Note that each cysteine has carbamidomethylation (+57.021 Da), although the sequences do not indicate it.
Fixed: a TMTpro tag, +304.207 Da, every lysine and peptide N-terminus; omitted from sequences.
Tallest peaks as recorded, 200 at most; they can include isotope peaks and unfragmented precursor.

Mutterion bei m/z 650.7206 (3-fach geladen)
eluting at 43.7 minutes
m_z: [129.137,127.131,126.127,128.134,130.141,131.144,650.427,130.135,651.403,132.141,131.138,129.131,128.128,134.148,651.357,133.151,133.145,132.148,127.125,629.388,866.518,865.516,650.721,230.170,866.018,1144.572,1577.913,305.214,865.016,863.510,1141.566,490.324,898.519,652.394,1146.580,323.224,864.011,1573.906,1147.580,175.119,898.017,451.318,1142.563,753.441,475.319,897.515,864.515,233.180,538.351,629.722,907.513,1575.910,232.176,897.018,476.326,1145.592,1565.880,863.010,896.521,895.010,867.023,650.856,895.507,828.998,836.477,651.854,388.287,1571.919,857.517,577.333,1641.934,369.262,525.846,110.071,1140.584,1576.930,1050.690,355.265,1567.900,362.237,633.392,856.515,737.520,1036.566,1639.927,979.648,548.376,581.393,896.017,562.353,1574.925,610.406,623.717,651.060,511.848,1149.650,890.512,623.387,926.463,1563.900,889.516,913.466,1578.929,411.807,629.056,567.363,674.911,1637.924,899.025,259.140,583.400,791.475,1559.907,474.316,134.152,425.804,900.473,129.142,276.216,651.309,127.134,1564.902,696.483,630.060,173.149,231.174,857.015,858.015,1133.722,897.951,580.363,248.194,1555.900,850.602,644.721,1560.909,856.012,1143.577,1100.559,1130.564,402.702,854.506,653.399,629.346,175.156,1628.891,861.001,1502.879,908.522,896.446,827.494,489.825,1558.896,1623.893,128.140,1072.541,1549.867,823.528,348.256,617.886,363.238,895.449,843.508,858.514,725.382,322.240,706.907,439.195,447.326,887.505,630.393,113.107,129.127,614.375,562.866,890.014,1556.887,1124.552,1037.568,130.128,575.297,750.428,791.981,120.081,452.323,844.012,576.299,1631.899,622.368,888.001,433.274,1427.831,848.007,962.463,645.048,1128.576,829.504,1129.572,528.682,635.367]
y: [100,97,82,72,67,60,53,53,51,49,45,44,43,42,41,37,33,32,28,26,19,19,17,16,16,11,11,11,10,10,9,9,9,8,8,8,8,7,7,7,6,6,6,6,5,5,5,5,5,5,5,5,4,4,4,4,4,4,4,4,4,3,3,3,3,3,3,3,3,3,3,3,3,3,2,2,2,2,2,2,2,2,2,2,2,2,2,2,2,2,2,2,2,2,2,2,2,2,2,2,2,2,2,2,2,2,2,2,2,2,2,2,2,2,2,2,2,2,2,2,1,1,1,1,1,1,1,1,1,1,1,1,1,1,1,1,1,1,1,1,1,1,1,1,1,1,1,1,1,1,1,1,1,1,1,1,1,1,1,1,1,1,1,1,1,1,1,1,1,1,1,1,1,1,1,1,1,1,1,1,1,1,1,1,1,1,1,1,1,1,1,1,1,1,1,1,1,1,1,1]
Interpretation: KLEAM[Oxidation]TNSK
Posterior probability: 0.90
PTMs: oxidation on M5
Chemical formula: C66[13C]21H151N15[15N]6O25S
Theoretical neutral mass: 1949.1437 Da
Mass error: -1.9 ppm
Share of listed intensity explained: 65%
Cleavages seen: 8 of 8
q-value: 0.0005
Source protein: Vinculin (VCL, P18206)
Residues the ladder does not order: none
Explained peaks: [(129.137, "tag reporter"), (127.131, "tag reporter"), (126.127, "tag reporter"), (128.134, "tag reporter"), (130.141, "tag reporter"), (131.144, "tag reporter"), (130.135, "tag reporter"), (132.141, "tag reporter"), (131.138, "tag reporter"), (129.131, "tag reporter"), (128.128, "tag reporter"), (134.148, "tag reporter"), (133.151, "tag reporter"), (133.145, "tag reporter"), (132.148, "tag reporter"), (127.125, "tag reporter"), (629.388, "p-CH4SO+++"), (650.721, "p+++"), (305.214, "intact tag"), (490.324, "b3++"), (652.394, "y3+"), (451.318, "y1+"), (753.441, "y4+"), (538.351, "y2+"), (629.722, "p-CH4SO+++ iso1"), (907.513, "y6-CH4SO+"), (836.477, "y5-CH4SO+"), (369.262, "b1++"), (525.846, "b4++"), (1050.690, "b4+"), (737.520, "b1+"), (1036.566, "y7-CH4SO+"), (979.648, "b3+"), (651.060, "p+++ iso1"), (1149.650, "y8-CH4SO+"), (134.152, "tag reporter"), (425.804, "b2++"), (900.473, "y5+"), (129.142, "tag reporter"), (127.134, "tag reporter"), (630.060, "p-CH4SO+++ iso2"), (1133.722, "b5-CH4SO+"), (850.602, "b2+"), (644.721, "p-H2O+++"), (1100.559, "y7+"), (653.399, "y3+ iso1"), (908.522, "y6-CH4SO+ iso1"), (128.140, "tag reporter"), (706.907, "b7++"), (630.393, "p-CH4SO+++ iso3"), (129.127, "tag reporter"), (1037.568, "y7-CH4SO+ iso1"), (130.128, "tag reporter"), (750.428, "b8++"), (452.323, "y1+ iso1"), (635.367, "y3-NH3+")]

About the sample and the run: Sample origin: Homo sapiens. Proteolysis: trypsin. Spectra from Orbitrap Exploris 480, fragmentation method HCD.